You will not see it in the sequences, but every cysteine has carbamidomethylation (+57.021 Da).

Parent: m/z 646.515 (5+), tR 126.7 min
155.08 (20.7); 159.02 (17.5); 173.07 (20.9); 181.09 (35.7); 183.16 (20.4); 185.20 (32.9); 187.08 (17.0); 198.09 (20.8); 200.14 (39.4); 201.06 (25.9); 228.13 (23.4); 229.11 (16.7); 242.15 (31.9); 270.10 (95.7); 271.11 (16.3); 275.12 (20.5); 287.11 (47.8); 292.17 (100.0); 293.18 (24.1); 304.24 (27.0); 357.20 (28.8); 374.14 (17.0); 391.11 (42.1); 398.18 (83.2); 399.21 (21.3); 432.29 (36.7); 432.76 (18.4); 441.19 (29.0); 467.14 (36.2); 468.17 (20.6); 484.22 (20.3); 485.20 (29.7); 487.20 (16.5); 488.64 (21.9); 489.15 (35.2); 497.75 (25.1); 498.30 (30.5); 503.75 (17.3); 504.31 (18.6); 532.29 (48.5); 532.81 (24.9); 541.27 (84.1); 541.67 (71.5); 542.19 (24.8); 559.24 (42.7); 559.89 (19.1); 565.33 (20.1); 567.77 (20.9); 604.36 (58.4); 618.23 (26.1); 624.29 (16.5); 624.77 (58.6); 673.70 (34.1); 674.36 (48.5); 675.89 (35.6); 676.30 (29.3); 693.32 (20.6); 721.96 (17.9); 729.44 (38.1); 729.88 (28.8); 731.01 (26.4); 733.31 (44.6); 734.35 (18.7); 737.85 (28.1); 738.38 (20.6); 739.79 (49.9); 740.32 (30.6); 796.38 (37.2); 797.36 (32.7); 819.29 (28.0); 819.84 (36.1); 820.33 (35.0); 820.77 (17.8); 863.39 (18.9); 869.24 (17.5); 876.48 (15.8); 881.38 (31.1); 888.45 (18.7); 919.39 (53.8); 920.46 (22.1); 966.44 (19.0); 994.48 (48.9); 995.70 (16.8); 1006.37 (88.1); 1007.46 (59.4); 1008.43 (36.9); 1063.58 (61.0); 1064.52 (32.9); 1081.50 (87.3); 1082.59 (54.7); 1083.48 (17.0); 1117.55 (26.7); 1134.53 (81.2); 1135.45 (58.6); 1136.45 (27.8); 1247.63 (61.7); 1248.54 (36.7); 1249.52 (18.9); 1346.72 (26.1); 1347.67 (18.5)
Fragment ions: 1006.37 = y7, 1081.50 = b10, 541.27 = b10^2+, 1134.53 = y8, 1247.63 = y9, 1007.46 = y7 13C, 1135.45 = y8 13C, 604.36 = y4, 1082.59 = b10 13C, 919.39 = y6, 739.79 = b14^2+, 994.48 = b9, 733.31 = y5, 796.38 = b15^2+, 1248.54 = y9 13C, 467.14 = y3, 675.89 = b13^2+, 881.38 = b8, 441.19 = b8^2+, 737.85 = y11^2+, 304.24 = y2, 1346.72 = y10, 618.23 = b12^2+, 497.75 = b9^2+, 920.46 = y6 13C, 567.77 = y8^2+, 693.32 = b6, 565.33 = b5, 863.39 = b8-H2O, 734.35 = y5 13C, 1347.67 = y10 13C, 159.02 = imm(W), 503.75 = y7^2+, 624.29 = y9^2+
Best candidate: GHRDVQSTLSPGDQLYQVIQSWEHYRE (prob. 99%)
Mods: none | Chemical formula: C141H210N42O46 | Cleavages seen: 19 of 26 | From protein: Peptidoglycan recognition protein 1 (Pglyrp1, O88593) | Observed mass: 3227.539 Da | Residues the ladder does not order: G1-V5, S7-T8, P11-G12, R26-E27

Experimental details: Sample: Mus musculus. Protein digestion was performed with trypsin. Low-resolution MS/MS; allow 0.5 m/z on fragment masses.